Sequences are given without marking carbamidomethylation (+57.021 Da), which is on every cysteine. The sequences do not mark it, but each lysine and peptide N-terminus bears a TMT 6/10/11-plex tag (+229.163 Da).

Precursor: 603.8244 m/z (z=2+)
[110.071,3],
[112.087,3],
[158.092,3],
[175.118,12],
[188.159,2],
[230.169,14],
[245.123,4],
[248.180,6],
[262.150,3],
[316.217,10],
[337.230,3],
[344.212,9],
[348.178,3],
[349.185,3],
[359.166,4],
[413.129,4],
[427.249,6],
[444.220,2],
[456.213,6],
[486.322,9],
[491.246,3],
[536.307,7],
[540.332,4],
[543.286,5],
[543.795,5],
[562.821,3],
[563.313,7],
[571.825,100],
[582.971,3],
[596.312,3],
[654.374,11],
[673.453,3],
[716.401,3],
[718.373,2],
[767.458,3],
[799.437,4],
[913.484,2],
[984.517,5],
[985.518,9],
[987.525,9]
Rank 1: NM[Oxidation]ININSR (99%)
Elemental formula: C46[13C]4H88N15[15N]O16S; Monoisotopic mass: 1205.6389 Da; Precursor mass error: -3.9 ppm; Bond coverage: 5 of 7; Species: Mus musculus
Assigned peaks:
112.087,Imm-R-NH3
158.092,y1-NH3
175.118,y1
230.169,whole tag
245.123,y2-NH3
262.150,y2
316.217,a1
344.212,b1
359.166,y3-NH3
427.249,b2-CH4SO
491.246,b2
540.332,b3-CH4SO
571.825,precursor-CH4SO^2
654.374,b4-CH4SO
716.401,y6
718.373,b4
767.458,b5-CH4SO
799.437,y7-CH4SO

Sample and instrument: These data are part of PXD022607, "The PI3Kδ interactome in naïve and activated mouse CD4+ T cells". The specimen is from Mus musculus. Streptavidin pull-down of p110δ-AviTag or control from lysates; in-gel trypsin digestion; TMT10plex labelling; high-pH reversed-phase fractionation; nLC-MS/MS on Q Exactive Plus with HCD. The sample: material: CD4+ T cell blasts; extract: streptavidin affinity purification; mixed: p110δ-AviTag vs control pull-down, unstimulated vs TCR-stimulated. Protease for the digest: trypsin. Mass spectrometer Q Exactive Plus, fragmentation HCD.